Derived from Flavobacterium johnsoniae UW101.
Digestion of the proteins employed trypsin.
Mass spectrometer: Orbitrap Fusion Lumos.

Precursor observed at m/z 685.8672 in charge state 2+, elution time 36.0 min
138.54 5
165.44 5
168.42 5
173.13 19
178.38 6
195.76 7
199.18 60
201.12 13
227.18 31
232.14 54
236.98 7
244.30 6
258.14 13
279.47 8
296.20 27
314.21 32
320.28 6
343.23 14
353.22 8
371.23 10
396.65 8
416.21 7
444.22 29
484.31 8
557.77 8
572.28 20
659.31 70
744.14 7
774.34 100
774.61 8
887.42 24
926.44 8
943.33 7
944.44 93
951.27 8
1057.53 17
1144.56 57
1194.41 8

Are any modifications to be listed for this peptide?
Nope.

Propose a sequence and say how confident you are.
LISLGIDSGAPDGR
Confidence: very strong, 99%

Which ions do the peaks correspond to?
- int IS-CO, 173.13
- a2, 199.18
- int IS, 201.12
- b2, 227.18
- y2, 232.14
- int SLG, 258.14
- b3-H2O, 296.20
- b3, 314.21
- int ISLG, 371.23
- y4, 444.22
- b5, 484.31
- y6, 572.28
- y7, 659.31
- y8, 774.34
- y9, 887.42
- y10-H2O, 926.44
- y10, 944.44
- y11, 1057.53
- y12, 1144.56